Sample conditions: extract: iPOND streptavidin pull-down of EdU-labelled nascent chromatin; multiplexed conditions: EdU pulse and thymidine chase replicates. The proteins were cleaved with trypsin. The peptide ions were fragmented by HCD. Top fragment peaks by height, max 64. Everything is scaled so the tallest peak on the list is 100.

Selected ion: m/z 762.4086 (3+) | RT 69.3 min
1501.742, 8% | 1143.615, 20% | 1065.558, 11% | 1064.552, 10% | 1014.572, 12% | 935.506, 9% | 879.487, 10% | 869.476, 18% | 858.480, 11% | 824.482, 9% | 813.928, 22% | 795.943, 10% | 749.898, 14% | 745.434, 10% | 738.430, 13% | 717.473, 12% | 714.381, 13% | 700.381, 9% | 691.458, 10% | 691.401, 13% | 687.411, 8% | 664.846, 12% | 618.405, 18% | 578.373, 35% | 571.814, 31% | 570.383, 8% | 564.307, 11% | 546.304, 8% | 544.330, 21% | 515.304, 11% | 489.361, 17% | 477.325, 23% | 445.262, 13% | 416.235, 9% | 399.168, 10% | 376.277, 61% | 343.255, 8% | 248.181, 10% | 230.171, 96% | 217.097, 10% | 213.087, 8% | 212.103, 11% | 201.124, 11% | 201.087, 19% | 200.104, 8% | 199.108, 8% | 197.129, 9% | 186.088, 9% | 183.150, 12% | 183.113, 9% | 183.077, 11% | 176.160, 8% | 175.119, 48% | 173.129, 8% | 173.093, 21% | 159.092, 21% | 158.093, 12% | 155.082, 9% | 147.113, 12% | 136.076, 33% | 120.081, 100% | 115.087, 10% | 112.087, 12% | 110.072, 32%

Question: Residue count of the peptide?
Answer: 19 residues.

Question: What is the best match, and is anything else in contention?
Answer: (tmt)-GEVIRGWDEGVAQLSVGQR - confident, 99%

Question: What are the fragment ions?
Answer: {"230.171": "whole tag", "175.119": "y(1)", "571.814": "b(8)²⁺", "813.928": "b(13)²⁺", "159.092": "imm(W)", "1143.615": "y(11)", "749.898": "b(12)²⁺", "714.381": "b(11)²⁺", "1014.572": "y(10)", "664.846": "b(10)²⁺", "112.087": "imm(R-NH3)", "158.093": "y(1)-NH3", "515.304": "b(3)", "858.480": "y(8)", "824.482": "b(6)-NH3", "935.506": "y(17)²⁺", "416.235": "b(2)", "1501.742": "y(14)", "546.304": "y(5)"}

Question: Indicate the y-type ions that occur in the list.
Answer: y1, y5, y8, y10, y11, y14 and y17.

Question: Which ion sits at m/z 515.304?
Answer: That's b(3) at m/z 515.304, in other words the first 3 residues (GEV), charge 1+.

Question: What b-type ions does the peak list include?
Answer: b2, b3, b8, b10, b11, b12 and b13.